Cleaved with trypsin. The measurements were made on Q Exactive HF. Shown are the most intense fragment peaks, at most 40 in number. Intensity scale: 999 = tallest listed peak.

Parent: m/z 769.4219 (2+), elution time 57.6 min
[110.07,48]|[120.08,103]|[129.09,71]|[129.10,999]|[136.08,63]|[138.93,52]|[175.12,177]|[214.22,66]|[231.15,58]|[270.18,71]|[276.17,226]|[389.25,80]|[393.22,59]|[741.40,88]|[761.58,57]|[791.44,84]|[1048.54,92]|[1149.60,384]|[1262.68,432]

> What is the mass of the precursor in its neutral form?
Taking the proton mass 1.00728 off the m/z and then multiplying by 2 gives 1536.829 Da.

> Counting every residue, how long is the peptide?
Its length is 13 residues.

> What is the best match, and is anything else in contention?
FKLTEQGEVIFAR
Est. probability: 99%

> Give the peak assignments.
175.12 is y1, 393.22 is y3, 791.44 is y7, 1048.54 is y9, 1149.60 is y10, 1262.68 is y11, 276.17 is b2, 389.25 is b3, 120.08 is F immonium

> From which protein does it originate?
Phosphoenolpyruvate carboxylase (ppc, A0A147F842, Microbacterium testaceum), residues 618 to 630; the same sequence is also encoded elsewhere (other genes: 2).